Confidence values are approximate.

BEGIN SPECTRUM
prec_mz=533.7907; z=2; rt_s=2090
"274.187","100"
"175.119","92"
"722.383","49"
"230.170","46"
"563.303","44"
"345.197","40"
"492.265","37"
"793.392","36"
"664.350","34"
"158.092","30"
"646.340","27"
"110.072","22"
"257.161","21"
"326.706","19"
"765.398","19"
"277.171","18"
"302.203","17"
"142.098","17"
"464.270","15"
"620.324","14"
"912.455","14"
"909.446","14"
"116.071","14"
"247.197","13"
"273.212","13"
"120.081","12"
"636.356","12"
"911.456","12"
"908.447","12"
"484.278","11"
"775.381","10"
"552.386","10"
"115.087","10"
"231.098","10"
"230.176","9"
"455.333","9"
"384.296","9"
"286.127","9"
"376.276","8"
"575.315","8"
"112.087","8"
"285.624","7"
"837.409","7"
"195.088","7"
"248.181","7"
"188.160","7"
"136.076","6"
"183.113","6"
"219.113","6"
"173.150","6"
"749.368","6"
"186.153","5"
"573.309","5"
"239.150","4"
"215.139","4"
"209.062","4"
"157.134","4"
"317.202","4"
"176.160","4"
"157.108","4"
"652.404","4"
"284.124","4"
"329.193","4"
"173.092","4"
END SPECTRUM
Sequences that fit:
#1 [+229.1629]-DFATEVR (confident)
Molecular formula: C44[13C]4H76N11[15N]O15 | Intensity explained: 64% | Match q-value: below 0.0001 | Protein's organism: Homo sapiens | Measured neutral mass: 1065.567 Da
Marked peaks:
175.119  y1 +R
274.187  y2 +V
575.315  y5 +ATE
722.383  y6 +F
345.197  b1 +[+229.1629]-D
492.265  b2 +F
563.303  b3 +A
664.350  b4 +T
793.392  b5 +E
157.108  y1-H2O
158.092  y1-NH3
257.161  y2-NH3
646.340  b4-H2O
775.381  b5-H2O
317.202  a1
464.270  a2
636.356  a4
765.398  a5
173.092  int. AT
219.113  int. FA
231.098  int. TE
112.087  imm(R-NH3)
120.081  imm(F)
230.170  intact tag

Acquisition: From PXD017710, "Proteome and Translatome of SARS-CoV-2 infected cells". Organism(s): Homo sapiens. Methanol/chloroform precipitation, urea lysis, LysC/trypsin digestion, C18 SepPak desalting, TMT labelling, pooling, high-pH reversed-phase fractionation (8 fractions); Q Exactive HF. Sample conditions: run type: fraction series; material: cells; fraction: 2. The sample was digested using trypsin. Which instrument and fragmentation? Q Exactive HF and HCD.